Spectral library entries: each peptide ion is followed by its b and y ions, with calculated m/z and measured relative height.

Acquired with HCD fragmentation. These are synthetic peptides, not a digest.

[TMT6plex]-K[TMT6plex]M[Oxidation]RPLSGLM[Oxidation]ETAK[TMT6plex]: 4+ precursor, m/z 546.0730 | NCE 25
224.160 (3) = y2^2
274.684 (7) = y3^2
339.205 (1) = y4^2
376.276 (30) = y1
412.723 (7) = y5^2
447.313 (54) = y2
453.285 (6) = b8^3
502.296 (51) = b9^3
545.310 (100) = b10^3
548.361 (30) = y3
578.993 (52) = b11^3
602.672 (10) = b12^3
622.881 (2) = b7^2
677.403 (25) = y4
679.423 (21) = b8^2
752.941 (10) = b9^2
817.462 (13) = b10^2
867.986 (1) = b11^2

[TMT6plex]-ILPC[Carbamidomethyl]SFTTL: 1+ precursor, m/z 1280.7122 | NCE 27
343.254 (28) = b1
456.338 (100) = b2
553.391 (3) = b3
713.422 (13) = b4
800.454 (15) = b5
825.381 (52) = y7
938.465 (25) = y8
947.522 (24) = b6
1048.570 (23) = b7
1149.618 (21) = b8

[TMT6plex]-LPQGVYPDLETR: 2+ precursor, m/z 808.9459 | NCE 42
175.119 (44) = y1
276.167 (100) = y2
343.254 (86) = b1
365.690 (2) = y6^2
405.209 (6) = y3
440.307 (3) = b2
518.293 (77) = y4
568.366 (6) = b3
625.387 (15) = b4
633.320 (3) = y5
724.456 (11) = b5
730.373 (14) = y6
887.519 (4) = b6
893.436 (7) = y7
992.505 (2) = y8
1049.526 (9) = y9
1099.599 (3) = b8
1177.585 (2) = y10
1274.638 (21) = y11

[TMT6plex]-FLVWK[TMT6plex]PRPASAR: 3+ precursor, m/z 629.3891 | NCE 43
175.119 (100) = y1
246.156 (7) = y2
333.188 (16) = y3
377.239 (60) = b1
377.720 (6) = y7^2
490.323 (48) = b2
501.278 (40) = y5
556.349 (8) = y8^2
566.868 (36) = b5^2
589.391 (42) = b3
615.394 (15) = b6^2
649.388 (8) = y9^2
693.445 (5) = b7^2
698.922 (13) = y10^2
754.432 (11) = y7
755.464 (20) = y11^2
775.470 (12) = b4
777.490 (5) = b9^2
821.006 (14) = b10^2
856.524 (56) = b11^2

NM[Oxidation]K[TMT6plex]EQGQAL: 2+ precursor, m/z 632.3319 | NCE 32
132.102 (29) = y1
203.139 (51) = y2
262.086 (62) = b2
374.697 (48) = b4^2
388.219 (19) = y4
438.726 (75) = b5^2
467.237 (87) = b6^2
531.266 (82) = b7^2
566.785 (100) = b8^2
619.344 (57) = b3
748.386 (93) = b4
876.445 (74) = b5
933.466 (31) = b6
1002.578 (34) = y7
1061.525 (23) = b7

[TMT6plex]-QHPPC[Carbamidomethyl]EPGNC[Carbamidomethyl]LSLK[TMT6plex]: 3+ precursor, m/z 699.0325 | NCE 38
248.147 (4) = b2^2
296.674 (5) = b3^2
345.200 (1) = b4^2
358.229 (45) = b1
376.276 (38) = y1
425.216 (11) = b5^2
489.360 (23) = y2
489.737 (19) = b6^2
495.288 (100) = b2
538.263 (2) = b7^2
559.315 (7) = y8^2
566.774 (4) = b8^2
576.392 (57) = y3
592.340 (5) = b3
623.795 (7) = b9^2
689.476 (17) = y4
703.811 (2) = b10^2
800.905 (5) = y12^2
849.507 (9) = y5
963.549 (4) = y6
978.466 (10) = b6
1020.571 (4) = y7
1117.624 (10) = y8

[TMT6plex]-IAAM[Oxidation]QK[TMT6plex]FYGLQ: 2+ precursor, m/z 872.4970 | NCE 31
147.076 (2) = y1
260.160 (3) = y2
317.182 (2) = y3
343.254 (100) = b1
414.291 (56) = b2
480.245 (3) = y4
485.328 (38) = b3
559.344 (26) = b6^2
627.314 (2) = y5
632.364 (10) = b4
632.878 (49) = b7^2
714.410 (59) = b8^2
742.920 (53) = b9^2
760.422 (8) = b5
799.462 (76) = b10^2
984.572 (14) = y6
1112.630 (13) = y7
1259.666 (5) = y8
1264.749 (2) = b7
1330.703 (8) = y9
1401.740 (18) = y10

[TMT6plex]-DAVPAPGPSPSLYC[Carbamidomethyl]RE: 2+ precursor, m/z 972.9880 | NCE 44
304.162 (2) = y2
345.197 (100) = b1
416.234 (62) = b2
464.192 (2) = y3
515.303 (17) = b3
612.355 (2) = b4
627.255 (1) = y4
683.393 (3) = b5
924.424 (2) = y7
1165.531 (1) = y10
1262.583 (2) = y11
1430.673 (2) = y13

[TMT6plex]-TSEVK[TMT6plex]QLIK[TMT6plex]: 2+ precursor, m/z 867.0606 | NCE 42
331.218 (26) = b1
376.276 (100) = y1
418.250 (21) = b2
489.360 (34) = y2
502.313 (12) = b5^2
547.292 (82) = b3
566.342 (24) = b6^2
593.918 (7) = y6^2
602.444 (25) = y3
622.884 (13) = b7^2
646.361 (36) = b4
730.502 (19) = y4
1003.619 (37) = b5
1087.760 (6) = y5
1131.677 (44) = b6
1186.829 (5) = y6
1244.761 (22) = b7
1357.846 (9) = b8

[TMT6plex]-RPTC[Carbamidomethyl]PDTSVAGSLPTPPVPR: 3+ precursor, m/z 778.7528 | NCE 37
175.119 (13) = y1
234.650 (2) = y4^2
272.172 (11) = y2
283.176 (32) = y5^2
333.700 (2) = y6^2
371.240 (1) = y3
372.705 (4) = b4^2
382.227 (2) = y7^2
386.271 (7) = b1
421.231 (1) = b5^2
468.293 (14) = y4
478.745 (68) = b6^2
529.269 (14) = b7^2
546.314 (2) = y11^2
565.346 (45) = y5
572.785 (55) = b8^2
584.372 (2) = b3
622.319 (32) = b9^2
657.837 (26) = b10^2
666.393 (15) = y6
686.348 (32) = b11^2
729.864 (30) = b12^2
744.402 (3) = b4
763.446 (100) = y7
786.406 (8) = b13^2
876.530 (6) = y8
885.456 (2) = b15^2
956.482 (15) = b6
963.562 (9) = y9
982.509 (2) = b17^2
1020.584 (27) = y10
1057.530 (4) = b7
1080.570 (5) = b19^2
1091.621 (34) = y11
1144.562 (9) = b8
1190.689 (5) = y12
1243.630 (3) = b9
1277.721 (5) = y13
1314.667 (3) = b10
1378.769 (7) = y14
1458.721 (5) = b12
1571.805 (2) = b13

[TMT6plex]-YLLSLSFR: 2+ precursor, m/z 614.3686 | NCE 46
175.119 (100) = y1
322.187 (17) = y2
393.234 (87) = b1
409.219 (12) = y3
506.318 (97) = b2
522.303 (12) = y4
609.336 (15) = y5
619.402 (70) = b3
706.434 (73) = b4
722.420 (17) = y6
819.518 (9) = b5
835.504 (17) = y7
906.550 (7) = b6

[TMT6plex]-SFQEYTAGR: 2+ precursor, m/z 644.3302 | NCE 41
175.119 (49) = y1
232.140 (11) = y2
303.178 (15) = y3
317.202 (34) = b1
404.225 (12) = y4
464.271 (31) = b2
567.289 (42) = y5
592.329 (56) = b3
696.331 (14) = y6
721.372 (100) = b4
824.390 (11) = y7
884.435 (30) = b5
971.458 (18) = y8
985.483 (17) = b6
1056.520 (4) = b7

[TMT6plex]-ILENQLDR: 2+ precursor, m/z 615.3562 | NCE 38
175.119 (100) = y1
290.146 (5) = y2
343.254 (38) = b1
403.230 (3) = y3
456.338 (30) = b2
531.289 (4) = y4
585.381 (33) = b3
645.331 (22) = y5
699.424 (19) = b4
774.374 (9) = y6
827.482 (22) = b5
887.458 (28) = y7
940.567 (5) = b6
1055.593 (22) = b7

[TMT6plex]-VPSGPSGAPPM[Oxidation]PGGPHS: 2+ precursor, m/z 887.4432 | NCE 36
243.109 (11) = y2
329.239 (100) = b1
340.162 (18) = y3
397.183 (9) = y4
426.291 (2) = b2
454.204 (5) = y5
513.323 (5) = b3
551.257 (72) = y6
554.248 (15) = y12^2
570.345 (8) = b4
698.293 (2) = y7
754.430 (4) = b6
795.345 (4) = y8
811.451 (13) = b7
834.922 (2) = b16^2
882.488 (60) = b8
892.398 (21) = y9
963.435 (2) = y10
979.541 (5) = b9
1204.542 (1) = y13
1223.629 (4) = b11
1434.725 (1) = b14
1445.648 (3) = y16